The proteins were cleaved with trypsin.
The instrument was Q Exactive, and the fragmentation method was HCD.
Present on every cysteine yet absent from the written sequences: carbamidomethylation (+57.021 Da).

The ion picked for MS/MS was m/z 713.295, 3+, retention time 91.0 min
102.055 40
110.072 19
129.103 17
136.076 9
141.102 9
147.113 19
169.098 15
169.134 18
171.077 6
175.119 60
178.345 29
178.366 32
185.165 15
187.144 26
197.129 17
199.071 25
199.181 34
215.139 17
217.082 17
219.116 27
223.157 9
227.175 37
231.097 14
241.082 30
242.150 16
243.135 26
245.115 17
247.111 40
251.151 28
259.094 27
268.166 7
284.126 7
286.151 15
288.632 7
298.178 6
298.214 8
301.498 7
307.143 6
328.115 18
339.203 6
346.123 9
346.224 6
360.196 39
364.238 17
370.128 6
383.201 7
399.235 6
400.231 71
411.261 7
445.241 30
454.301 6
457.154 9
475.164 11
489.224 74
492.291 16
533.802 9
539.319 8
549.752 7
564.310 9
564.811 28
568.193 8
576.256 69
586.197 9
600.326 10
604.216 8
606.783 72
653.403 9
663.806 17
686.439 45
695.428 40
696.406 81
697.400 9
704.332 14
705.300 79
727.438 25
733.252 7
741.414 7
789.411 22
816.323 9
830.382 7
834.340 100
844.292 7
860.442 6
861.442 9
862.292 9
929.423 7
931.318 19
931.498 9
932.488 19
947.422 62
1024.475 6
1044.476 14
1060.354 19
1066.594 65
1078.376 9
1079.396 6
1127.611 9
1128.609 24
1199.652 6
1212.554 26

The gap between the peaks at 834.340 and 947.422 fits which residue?
A gap of 113.082 fits leucine or isoleucine (L/I), residue mass 113.084.

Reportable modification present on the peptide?
No, there is none to report.

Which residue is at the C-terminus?
R (arginine).

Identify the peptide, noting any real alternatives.
EEESEEESEILEESPCGR (99%)

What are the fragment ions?
102.055 (a1); 175.119 (y1); 231.097 (a2); 241.082 (b2-H2O); 245.115 (y4++); 259.094 (b2); 288.632 (y5++); 328.115 (internal EES-H2O); 346.123 (internal EES); 370.128 (b3-H2O); 457.154 (b4-H2O); 475.164 (b4); 489.224 (y4); 576.256 (y5); 586.197 (b5-H2O); 604.216 (b5); 705.300 (y6); 733.252 (b6); 816.323 (y7-H2O); 834.340 (y7); 844.292 (b7-H2O); 862.292 (b7); 929.423 (y8-H2O); 931.318 (b8-H2O); 947.422 (y8); 1060.354 (b9-H2O); 1078.376 (b9)

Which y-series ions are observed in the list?
y1, y4, y5, y6, y7 and y8.

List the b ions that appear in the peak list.
b2, b4, b5, b6, b7 and b9.

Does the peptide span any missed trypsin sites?
Missed cleavages: none.

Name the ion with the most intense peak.
The ion at m/z 834.340 is y7, corresponding to the last 7 residues (EESPCGR), charge 1+.